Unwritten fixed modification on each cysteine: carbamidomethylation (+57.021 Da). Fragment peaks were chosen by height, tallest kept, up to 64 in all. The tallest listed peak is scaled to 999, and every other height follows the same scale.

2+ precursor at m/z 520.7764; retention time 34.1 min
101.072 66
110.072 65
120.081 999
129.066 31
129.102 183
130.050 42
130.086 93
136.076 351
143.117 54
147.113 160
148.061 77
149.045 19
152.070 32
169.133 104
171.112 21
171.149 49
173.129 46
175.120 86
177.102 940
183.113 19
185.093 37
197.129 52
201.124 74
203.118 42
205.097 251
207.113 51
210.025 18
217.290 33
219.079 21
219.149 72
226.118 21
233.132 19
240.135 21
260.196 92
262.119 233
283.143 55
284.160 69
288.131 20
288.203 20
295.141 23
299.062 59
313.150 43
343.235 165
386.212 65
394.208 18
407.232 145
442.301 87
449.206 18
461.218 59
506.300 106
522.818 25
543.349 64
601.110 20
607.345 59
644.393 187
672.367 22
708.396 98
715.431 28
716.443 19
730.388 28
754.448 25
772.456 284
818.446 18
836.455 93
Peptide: GFGATTVM[+15.9949]LK 99%
Modified residues: oxidation on M8; Calculated mass: 1039.5372 Da; Precursor mass error: +1.0 ppm; Explained intensity: 68%; Bond coverage: 8 of 9; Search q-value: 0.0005; Protein match: Hypoxia up-regulated protein 1 (Hyou1, Q9JKR6); Species: Mus musculus; Specificity: one end was not made by the enzyme
Peak labels: 101.072 (int(GA-CO)); 120.081 (immonium F); 129.066 (int(GA)); 129.102 (y1-H2O); 130.086 (y1-NH3); 147.113 (y1); 173.129 (int(TV-CO)); 177.102 (a2); 183.113 (int(TV-H2O)); 201.124 (int(TV)); 205.097 (b2); 260.196 (y2); 262.119 (b3); 343.235 (y3-CH4SO); 407.232 (y3); 442.301 (y4-CH4SO); 449.206 (int(TTVM[+15.9949])); 506.300 (y4); 543.349 (y5-CH4SO); 607.345 (y5); 708.396 (y6); 715.431 (y7-CH4SO); 772.456 (y8-CH4SO); 818.446 (y8-H2O); 836.455 (y8)

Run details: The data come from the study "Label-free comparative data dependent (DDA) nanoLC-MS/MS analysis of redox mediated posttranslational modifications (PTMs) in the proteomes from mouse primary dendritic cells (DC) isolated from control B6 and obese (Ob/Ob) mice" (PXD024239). The material is from Mus musculus. The proteins had been digested by trypsin. The experiment used Q Exactive HF as its mass spectrometer.